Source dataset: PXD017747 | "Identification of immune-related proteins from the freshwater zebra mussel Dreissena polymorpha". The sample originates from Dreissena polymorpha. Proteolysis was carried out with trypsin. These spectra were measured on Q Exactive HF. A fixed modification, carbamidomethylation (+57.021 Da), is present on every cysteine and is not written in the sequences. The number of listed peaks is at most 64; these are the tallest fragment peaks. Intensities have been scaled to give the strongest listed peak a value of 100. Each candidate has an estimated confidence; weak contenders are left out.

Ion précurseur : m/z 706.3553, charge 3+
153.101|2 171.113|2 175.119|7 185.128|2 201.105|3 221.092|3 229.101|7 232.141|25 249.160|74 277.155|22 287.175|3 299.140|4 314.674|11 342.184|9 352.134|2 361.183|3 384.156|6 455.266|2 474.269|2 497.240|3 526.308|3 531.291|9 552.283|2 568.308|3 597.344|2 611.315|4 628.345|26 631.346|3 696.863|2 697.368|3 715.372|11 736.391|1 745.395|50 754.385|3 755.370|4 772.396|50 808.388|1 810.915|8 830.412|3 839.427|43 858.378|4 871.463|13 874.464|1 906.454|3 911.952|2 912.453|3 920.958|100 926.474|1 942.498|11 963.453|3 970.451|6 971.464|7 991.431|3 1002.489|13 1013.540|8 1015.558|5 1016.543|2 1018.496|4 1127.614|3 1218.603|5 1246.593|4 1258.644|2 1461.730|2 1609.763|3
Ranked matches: no confident match
Measured neutral mass: 2116.044 Da